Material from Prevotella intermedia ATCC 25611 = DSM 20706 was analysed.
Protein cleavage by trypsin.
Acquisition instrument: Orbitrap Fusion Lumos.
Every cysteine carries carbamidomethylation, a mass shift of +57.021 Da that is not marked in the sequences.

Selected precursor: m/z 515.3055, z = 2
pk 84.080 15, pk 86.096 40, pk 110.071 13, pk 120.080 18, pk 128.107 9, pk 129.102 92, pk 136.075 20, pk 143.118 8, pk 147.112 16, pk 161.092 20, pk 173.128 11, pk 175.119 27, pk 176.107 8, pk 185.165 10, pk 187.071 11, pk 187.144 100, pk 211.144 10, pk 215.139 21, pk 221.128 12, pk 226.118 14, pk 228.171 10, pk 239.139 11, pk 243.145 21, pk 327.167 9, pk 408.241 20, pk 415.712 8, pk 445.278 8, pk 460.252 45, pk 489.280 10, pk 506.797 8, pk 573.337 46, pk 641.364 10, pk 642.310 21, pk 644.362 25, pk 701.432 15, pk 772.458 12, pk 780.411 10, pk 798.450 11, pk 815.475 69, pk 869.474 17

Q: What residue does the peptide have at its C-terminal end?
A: Arginine, R.

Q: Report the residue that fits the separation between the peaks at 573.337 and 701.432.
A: Difference 128.095, in line with lysine (K) (residue mass 128.095).

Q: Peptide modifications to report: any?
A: None.

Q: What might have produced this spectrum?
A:
1. TINKLGLDR | 0.99

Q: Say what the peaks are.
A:
84.08,Imm-K-NH3
86.10,Imm-L/I
175.12,y1
187.14,a2
215.14,b2
243.15,internal NK
408.24,y7^2
460.25,y4
506.80,precursor-NH3^2
573.34,y5
701.43,y6
798.45,y7-NH3
815.48,y7

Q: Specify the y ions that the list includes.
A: y1, y4, y5, y6 and y7.

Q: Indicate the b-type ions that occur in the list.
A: b2.

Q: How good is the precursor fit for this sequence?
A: The calculated m/z is 515.3062, so the error is -1.4 ppm.

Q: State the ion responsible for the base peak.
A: m/z 187.144 is identified as a2, representing the first 2 residues (TI), charge 1+, minus CO.